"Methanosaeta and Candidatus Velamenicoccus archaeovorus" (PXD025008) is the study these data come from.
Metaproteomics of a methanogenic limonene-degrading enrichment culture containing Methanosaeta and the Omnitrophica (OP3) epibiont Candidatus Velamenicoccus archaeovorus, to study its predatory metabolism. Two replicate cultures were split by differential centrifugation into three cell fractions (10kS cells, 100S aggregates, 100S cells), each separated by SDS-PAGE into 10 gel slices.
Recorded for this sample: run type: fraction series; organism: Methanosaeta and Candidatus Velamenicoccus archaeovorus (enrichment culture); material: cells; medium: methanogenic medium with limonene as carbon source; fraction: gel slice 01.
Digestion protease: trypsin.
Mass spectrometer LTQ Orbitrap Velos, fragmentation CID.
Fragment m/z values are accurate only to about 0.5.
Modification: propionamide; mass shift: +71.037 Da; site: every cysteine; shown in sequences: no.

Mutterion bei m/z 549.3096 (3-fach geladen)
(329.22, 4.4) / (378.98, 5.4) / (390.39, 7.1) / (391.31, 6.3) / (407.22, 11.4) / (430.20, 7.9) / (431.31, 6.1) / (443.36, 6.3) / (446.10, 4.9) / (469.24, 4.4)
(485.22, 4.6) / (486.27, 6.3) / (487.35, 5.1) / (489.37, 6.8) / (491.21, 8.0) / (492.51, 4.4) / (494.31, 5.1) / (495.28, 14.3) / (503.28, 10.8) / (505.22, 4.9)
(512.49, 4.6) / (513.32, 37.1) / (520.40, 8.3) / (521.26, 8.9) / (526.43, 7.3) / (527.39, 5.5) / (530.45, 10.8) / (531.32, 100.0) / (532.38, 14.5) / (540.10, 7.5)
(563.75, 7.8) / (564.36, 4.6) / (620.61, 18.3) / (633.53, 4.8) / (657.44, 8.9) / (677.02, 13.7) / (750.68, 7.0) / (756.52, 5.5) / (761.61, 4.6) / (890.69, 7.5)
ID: QSAQEIVEQLLLFK (probable, 90%)
Mods: none; Elemental formula: C75H124N18O23; Calculated monoisotopic mass: 1644.9087 Da; Error: -1.0 ppm; Neutral mass: 1644.907 Da
What each peak is:
407.22 y(3)
443.36 b(8)^2+
495.28 y(8)^2+
503.28 y(4)-17
520.40 y(4)
620.61 b(11)^2+
633.53 y(5)
657.44 b(6)
677.02 b(12)^2+
756.52 b(7)
761.61 y(6)
890.69 y(7)